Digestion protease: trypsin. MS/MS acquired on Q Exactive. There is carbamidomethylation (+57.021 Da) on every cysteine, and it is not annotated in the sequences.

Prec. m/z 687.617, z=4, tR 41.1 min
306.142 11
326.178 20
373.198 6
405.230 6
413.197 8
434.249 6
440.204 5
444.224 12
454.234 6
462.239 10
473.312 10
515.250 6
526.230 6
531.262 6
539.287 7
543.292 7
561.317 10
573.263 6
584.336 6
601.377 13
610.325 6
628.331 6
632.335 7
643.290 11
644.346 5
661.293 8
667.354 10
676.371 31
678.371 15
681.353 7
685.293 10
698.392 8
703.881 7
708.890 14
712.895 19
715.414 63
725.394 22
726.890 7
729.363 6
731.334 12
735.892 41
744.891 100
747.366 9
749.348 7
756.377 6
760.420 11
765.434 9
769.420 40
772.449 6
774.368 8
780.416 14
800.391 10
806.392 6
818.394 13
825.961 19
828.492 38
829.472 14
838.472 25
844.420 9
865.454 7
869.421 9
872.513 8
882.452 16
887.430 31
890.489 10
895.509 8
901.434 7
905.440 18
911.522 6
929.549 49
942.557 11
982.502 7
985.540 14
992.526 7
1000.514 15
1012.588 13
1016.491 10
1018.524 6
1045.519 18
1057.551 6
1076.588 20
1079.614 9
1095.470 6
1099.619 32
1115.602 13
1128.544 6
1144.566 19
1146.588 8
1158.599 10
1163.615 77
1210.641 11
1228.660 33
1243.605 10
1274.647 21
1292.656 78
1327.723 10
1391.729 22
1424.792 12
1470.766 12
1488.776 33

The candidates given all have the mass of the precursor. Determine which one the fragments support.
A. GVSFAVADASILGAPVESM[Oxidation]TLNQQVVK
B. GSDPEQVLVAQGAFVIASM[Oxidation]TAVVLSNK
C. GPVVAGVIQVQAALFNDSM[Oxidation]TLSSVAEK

A: GVSFAVADASILGAPVESM[Oxidation]TLNQQVVK. Matched b and y ion counts: 19 for A, 0 for B and 0 for C.

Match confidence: high
Assignments:
| m/z | ion |
|---|---|
| 444.224 | b5-H2O |
| 462.239 | b5 |
| 473.312 | y4 |
| 543.292 | b6-H2O |
| 584.336 | y5-NH3 |
| 601.377 | y5 |
| 632.335 | b7 |
| 661.293 | int(PVESM[Oxidation]T) |
| 698.392 | y6-NH3 |
| 712.895 | y13-CH4SO^2 |
| 715.414 | y6 |
| 729.363 | b8-H2O |
| 735.892 | y13-H2O^2 |
| 744.891 | y13^2 |
| 747.366 | b8 |
| 780.416 | y14^2 |
| 800.391 | b9-H2O |
| 818.394 | b9 |
| 828.492 | y7 |
| 865.454 | y16^2 |
| 887.430 | b10-H2O |
| 905.440 | b10 |
| 911.522 | y8-H2O |
| 929.549 | y8 |
| 992.526 | y19-NH3^2 |
| 1000.514 | b11-H2O |
| 1012.588 | y9-CH4SO |
| 1018.524 | b11 |
| 1076.588 | y9 |
| 1099.619 | y10-CH4SO |
| 1146.588 | y10-NH3 |
| 1163.615 | y10 |
| 1228.660 | y11-CH4SO |
| 1274.647 | y11-H2O |
| 1292.656 | y11 |
| 1327.723 | y12-CH4SO |
| 1391.729 | y12 |
| 1470.766 | y13-H2O |
| 1488.776 | y13 |